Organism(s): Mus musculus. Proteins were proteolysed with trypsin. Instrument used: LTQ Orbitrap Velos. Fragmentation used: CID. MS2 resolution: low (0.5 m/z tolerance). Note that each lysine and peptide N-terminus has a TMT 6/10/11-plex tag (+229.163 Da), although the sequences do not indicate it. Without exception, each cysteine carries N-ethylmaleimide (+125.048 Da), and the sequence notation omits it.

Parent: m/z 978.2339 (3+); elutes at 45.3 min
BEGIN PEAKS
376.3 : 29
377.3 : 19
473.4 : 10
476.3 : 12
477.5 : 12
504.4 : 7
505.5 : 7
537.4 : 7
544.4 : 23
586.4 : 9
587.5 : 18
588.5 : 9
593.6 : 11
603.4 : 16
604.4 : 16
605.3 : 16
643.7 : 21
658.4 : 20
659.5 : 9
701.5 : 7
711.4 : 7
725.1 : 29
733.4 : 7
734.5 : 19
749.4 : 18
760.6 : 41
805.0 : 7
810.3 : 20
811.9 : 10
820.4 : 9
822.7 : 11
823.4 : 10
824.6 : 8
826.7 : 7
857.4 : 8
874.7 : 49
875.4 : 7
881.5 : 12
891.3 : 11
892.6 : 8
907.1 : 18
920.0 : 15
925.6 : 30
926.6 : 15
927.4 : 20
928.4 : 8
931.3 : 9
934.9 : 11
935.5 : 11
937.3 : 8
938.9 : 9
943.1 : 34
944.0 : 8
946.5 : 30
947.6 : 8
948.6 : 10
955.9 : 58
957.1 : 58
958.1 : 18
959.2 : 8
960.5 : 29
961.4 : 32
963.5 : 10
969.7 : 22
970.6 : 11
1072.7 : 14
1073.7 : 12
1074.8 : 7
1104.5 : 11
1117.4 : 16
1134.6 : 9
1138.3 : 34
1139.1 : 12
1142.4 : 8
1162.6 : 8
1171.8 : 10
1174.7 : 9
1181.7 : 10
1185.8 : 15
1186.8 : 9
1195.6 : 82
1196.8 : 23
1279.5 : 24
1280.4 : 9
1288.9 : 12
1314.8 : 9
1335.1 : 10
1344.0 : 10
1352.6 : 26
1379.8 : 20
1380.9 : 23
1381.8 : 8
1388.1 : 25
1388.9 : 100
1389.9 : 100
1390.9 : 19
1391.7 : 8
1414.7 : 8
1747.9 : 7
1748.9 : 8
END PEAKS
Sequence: KLENCNYAVELGKNPAK [confident]
Modifications: only the fixed ones
Elemental formula: C120[13C]16H222N28[15N]4O36S
Monoisotopic mass: 2931.6663 Da
Cleavages seen: 11 of 16
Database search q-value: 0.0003
Taxon: Mus musculus
Residues the ladder does not order: E3-C5, N6-Y7, G12-K13, P15-A16
Peak annotations:
y1: 376.3
y3: 544.4
b5^2+: 586.4
b1: 587.5
b1 M+1: 588.5
y7^2+: 593.6
y4: 658.4
y4 M+1: 659.5
b7^2+: 725.1
b8^2+: 760.6
b9^2+: 810.3
b10^2+: 874.7
y12^2+: 881.5
b4-H2O: 925.6
b4-H2O M+1: 926.6
b11^2+: 931.3
y6: 1072.7
y6 M+1: 1073.7
y15^2+: 1117.4
b13^2+: 1138.3
b5: 1171.8
y7: 1185.8
y7 M+1: 1186.8
b14^2+: 1195.6
b16^2+: 1279.5
y8: 1314.8
b10: 1747.9
b10 M+1: 1748.9